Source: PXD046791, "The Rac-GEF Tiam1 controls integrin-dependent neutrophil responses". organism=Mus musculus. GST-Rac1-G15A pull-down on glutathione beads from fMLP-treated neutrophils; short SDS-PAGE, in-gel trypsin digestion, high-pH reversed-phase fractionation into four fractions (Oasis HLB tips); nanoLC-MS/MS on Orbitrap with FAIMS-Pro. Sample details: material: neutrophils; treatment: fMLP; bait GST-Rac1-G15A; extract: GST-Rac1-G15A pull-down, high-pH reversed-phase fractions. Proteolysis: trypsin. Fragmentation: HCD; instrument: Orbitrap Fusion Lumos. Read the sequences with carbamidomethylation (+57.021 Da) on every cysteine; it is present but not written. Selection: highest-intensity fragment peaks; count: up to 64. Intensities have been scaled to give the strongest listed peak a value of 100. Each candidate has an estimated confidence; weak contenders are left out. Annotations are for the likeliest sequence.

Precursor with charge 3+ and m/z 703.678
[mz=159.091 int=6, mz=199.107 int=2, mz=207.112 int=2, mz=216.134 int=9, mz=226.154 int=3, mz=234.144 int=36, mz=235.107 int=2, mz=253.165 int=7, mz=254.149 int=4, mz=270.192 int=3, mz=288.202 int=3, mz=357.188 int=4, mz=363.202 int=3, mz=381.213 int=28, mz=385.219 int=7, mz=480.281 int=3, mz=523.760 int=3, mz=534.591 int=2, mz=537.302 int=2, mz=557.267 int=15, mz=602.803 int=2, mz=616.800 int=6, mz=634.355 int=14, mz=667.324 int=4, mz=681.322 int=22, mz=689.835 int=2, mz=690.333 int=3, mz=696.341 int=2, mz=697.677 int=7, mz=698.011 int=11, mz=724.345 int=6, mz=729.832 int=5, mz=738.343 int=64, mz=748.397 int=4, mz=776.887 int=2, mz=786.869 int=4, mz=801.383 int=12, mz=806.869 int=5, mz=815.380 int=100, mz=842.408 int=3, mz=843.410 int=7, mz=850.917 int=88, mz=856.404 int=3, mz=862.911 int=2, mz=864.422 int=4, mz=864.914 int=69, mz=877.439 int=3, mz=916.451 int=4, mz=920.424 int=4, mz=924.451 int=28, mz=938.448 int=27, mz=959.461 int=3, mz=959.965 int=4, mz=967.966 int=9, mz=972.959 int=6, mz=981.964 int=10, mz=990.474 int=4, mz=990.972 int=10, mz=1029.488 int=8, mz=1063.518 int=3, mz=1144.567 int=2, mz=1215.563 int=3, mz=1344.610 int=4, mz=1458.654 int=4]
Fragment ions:
* 234.144 = y2 +SK
* 381.213 = y3 +F
* 480.281 = y4 +V
* 537.302 = y5 +G
* 634.355 = y6 +P
* 748.397 = y7 +N
* 877.439 = y8 +E
* 1063.518 = y9 +W
* 776.887 = y12²⁺ +RFW
* 862.911 = y14²⁺ +GD
* 920.424 = y15²⁺ +D
* 270.192 = b2 +LR
* 385.219 = b3 +D
* 557.267 = b5 +GD
* 357.188 = b6²⁺ +R
* 523.760 = b8²⁺ +FW
* 616.800 = b9²⁺ +W
* 681.322 = b10²⁺ +E
* 738.343 = b11²⁺ +N
* 786.869 = b12²⁺ +P
* 815.380 = b13²⁺ +G
* 864.914 = b14²⁺ +V
* 938.448 = b15²⁺ +F
* 981.964 = b16²⁺ +S
* 216.134 = y2-H2O
* 363.202 = y3-H2O
* 689.835 = y11-H2O²⁺
* 253.165 = b2-NH3
* 696.341 = b6-NH3
* 843.410 = b7-NH3
* 1029.488 = b8-NH3
* 1215.563 = b9-NH3
* 1344.610 = b10-NH3
* 1458.654 = b11-NH3
* 729.832 = b11-NH3²⁺
* 806.869 = b13-NH3²⁺
* 856.404 = b14-NH3²⁺
* 972.959 = b16-H2O²⁺
* 697.677 = parent-H2O³⁺
* 698.011 = parent-NH3³⁺
* 207.112 = internal FS-CO
* 235.107 = internal FS
* 254.149 = internal PGV
* 159.091 = imm W
* 690.333 = y11-H2O²⁺ 13C
Sequence: LRDGDRFWWENPGVFSK [99%]
Share of listed intensity explained: 74%
Bond coverage: 13 of 16
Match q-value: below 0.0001
Protein's organism: Mus musculus
Precursor neutral mass: 2108.012 Da
Order not fixed by the main ion series: L1-R2, G4-D5, F7-W8